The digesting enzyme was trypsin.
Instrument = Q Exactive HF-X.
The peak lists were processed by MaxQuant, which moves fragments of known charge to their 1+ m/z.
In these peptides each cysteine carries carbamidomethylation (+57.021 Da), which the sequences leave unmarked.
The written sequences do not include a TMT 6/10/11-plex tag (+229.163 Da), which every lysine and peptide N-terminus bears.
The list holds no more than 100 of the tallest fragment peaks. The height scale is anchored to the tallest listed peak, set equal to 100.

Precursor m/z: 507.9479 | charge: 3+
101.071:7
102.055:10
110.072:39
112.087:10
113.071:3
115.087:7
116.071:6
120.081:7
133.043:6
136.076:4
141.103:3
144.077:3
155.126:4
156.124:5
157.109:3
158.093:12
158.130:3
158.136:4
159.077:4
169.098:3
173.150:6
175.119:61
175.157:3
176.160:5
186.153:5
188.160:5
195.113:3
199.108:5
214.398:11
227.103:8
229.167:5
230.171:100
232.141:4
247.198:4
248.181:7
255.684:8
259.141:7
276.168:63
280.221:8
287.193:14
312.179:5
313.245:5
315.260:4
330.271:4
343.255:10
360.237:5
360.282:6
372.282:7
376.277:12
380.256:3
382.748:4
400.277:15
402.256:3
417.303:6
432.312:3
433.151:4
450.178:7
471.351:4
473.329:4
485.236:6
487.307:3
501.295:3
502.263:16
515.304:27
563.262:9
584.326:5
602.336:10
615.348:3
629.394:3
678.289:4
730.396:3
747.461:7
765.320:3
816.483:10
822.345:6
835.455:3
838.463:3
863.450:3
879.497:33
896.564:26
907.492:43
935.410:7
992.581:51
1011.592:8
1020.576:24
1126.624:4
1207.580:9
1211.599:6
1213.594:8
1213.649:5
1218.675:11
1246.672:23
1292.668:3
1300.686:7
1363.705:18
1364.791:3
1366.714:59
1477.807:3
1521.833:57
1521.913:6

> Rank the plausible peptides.
KCCIPETR
Probability correct: 0.99

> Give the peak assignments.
{"102.055": "immonium E", "112.087": "immonium R-NH3", "133.043": "immonium C(cam)", "157.109": "y1-H2O", "158.093": "y1-NH3", "175.119": "y1", "230.171": "whole tag", "259.141": "y2-NH3", "276.168": "y2", "485.236": "y4-NH3", "502.263": "y4", "615.348": "y5", "747.461": "b2", "879.497": "a3", "907.492": "b3", "935.410": "y7", "992.581": "a4", "1020.576": "b4", "1218.675": "a6", "1246.672": "b6", "1521.833": "precursor"}

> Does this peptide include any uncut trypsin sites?
Uncut after K1; total 1.